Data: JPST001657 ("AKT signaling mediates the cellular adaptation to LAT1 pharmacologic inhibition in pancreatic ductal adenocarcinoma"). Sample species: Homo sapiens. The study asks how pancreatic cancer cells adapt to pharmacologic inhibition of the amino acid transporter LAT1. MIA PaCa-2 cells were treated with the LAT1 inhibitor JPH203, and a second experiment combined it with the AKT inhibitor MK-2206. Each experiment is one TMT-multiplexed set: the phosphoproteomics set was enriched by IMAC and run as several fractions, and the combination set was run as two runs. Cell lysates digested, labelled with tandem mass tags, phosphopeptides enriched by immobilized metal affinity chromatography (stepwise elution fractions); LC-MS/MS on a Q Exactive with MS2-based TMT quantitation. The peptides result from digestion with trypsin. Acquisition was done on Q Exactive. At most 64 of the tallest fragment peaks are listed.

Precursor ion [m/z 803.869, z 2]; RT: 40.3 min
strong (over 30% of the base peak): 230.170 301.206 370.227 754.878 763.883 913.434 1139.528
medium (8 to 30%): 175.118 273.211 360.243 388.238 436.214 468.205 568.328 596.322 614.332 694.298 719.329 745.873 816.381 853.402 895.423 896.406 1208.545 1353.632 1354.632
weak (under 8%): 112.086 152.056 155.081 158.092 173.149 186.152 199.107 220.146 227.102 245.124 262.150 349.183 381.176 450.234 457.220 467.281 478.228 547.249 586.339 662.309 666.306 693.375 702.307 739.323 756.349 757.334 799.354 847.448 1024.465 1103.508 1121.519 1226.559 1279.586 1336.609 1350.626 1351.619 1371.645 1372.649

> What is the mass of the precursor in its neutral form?
The neutral mass is 1605.723 Da, from (m/z − 1.00728) × 2.

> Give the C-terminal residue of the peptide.
Arginine, i.e. R.

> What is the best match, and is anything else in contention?
(tmt)-AS(ph)PEPPGPESSSR, probability 0.99

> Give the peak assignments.
175.118 (y1) | 262.150 (y2) | 349.183 (y3) | 436.214 (y4) | 662.309 (y6) | 719.329 (y7) | 816.381 (y8) | 913.434 (y9) | 457.220 (y9²⁺) | 1139.528 (y11) | 301.206 (b1) | 468.205 (b2) | 694.298 (b4) | 158.092 (y1-NH3) | 245.124 (y2-NH3) | 702.307 (y7-NH3) | 799.354 (y8-NH3) | 895.423 (y9-H2O) | 896.406 (y9-NH3) | 1121.519 (y11-H2O) | 1208.545 (y12-H3PO4) | 370.227 (b2-H3PO4) | 467.281 (b3-H3PO4) | 547.249 (b3-H2O) | 596.322 (b4-H3PO4) | 693.375 (b5-H3PO4) | 847.448 (b7-H3PO4) | 1024.465 (b8-H2O) | 273.211 (a1) | 666.306 (a4) | 754.878 (precursor-H3PO4²⁺) | 155.081 (internal-PG) | 199.107 (internal-PE-CO) | 227.102 (internal-PE) | 381.176 (internal-EPPG) | 478.228 (internal-PEPPG) | 112.086 (immonium R-NH3) | 230.170 (tag ion)